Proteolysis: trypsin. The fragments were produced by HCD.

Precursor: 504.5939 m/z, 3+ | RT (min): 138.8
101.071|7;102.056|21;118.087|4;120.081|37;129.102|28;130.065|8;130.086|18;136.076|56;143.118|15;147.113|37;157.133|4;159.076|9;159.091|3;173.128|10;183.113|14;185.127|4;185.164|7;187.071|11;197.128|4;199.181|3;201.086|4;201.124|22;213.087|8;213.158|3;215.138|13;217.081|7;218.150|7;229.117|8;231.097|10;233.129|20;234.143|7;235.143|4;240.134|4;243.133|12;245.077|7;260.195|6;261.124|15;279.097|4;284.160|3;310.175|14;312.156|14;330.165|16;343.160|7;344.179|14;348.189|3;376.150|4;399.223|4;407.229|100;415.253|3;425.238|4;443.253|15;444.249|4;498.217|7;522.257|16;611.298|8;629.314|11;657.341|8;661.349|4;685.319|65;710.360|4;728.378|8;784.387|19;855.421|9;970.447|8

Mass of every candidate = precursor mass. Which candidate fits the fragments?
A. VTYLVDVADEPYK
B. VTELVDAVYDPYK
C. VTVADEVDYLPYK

The peptide is VTELVDAVYDPYK (B).

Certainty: very strong, 99%
Fragment matches:
ion	m/z
y3	407.229
y5	685.319
Imm-Y	136.076
y1	147.113
y1-H2O	129.102
b2	201.124
Imm-E	102.056
PY-CO internal	233.129
y6	784.387
y1-NH3	130.086
y4	522.257
b3	330.165
PY internal	261.124
b4	443.253
y2	310.175
b2-H2O	183.113
b3-H2O	312.156
TEL internal	344.179
EL-CO internal	215.138
EL internal	243.133
DA internal	187.071
TE internal	231.097
a2	173.128
DA-CO internal	159.076
y7	855.421
DP internal	213.087
b7	728.378
y8	970.447
b6	657.341
LV-CO internal	185.164
y5^2	343.160
YDP internal	376.150
b4-H2O	425.238
YD internal	279.097
LVDA internal	399.223
b7-H2O	710.360
a4	415.253
LV internal	213.158